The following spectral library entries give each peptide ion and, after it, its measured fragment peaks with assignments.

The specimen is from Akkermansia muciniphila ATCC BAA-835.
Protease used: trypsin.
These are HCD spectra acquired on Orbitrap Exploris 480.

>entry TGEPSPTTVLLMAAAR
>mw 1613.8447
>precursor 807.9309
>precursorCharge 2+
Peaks
mz 941.544 intens 999
mz 586.843 intens 643
mz 586.343 intens 640
mz 1143.657 intens 601 = y11
mz 110.071 intens 558
mz 572.332 intens 492 = y11^2+
mz 129.102 intens 482
mz 541.250 intens 427
mz 136.076 intens 410
mz 745.441 intens 383 = y7
mz 941.047 intens 347
mz 543.316 intens 342
mz 413.191 intens 329
mz 1327.744 intens 323 = y13
mz 945.554 intens 284 = y9
mz 120.081 intens 280
mz 664.377 intens 276 = y13^2+
mz 430.219 intens 237
mz 288.117 intens 221 = b3
mz 632.355 intens 216 = y6
mz 1135.144 intens 208
mz 175.119 intens 202 = y1
mz 519.269 intens 202 = y5
mz 185.092 intens 200
mz 159.076 intens 192 = b2
mz 385.203 intens 190
mz 1171.687 intens 179
mz 1172.672 intens 179
mz 331.219 intens 172
mz 1145.642 intens 171
mz 1230.683 intens 163 = y12
mz 844.507 intens 163 = y8
mz 266.122 intens 160
mz 199.108 intens 152
mz 757.106 intens 151
mz 102.055 intens 148 = E immonium
mz 1135.629 intens 145
mz 166.114 intens 142
mz 1046.594 intens 141 = y10
mz 996.552 intens 127
mz 710.397 intens 125
mz 959.510 intens 124
mz 799.419 intens 119 = p-17^2+
mz 344.182 intens 118
mz 1006.081 intens 118
mz 896.445 intens 117
mz 1271.660 intens 115
mz 895.445 intens 109
mz 1047.579 intens 109
mz 757.429 intens 108
mz 197.129 intens 108
mz 1005.563 intens 105
mz 227.102 intens 97
mz 802.755 intens 95
mz 383.227 intens 95
mz 1287.668 intens 93
mz 677.349 intens 92
mz 802.439 intens 91
mz 159.092 intens 91
mz 169.134 intens 91
mz 147.113 intens 91
mz 388.230 intens 87 = y4
mz 226.119 intens 87
mz 655.362 intens 87 = y13-18^2+
Reliability: 99%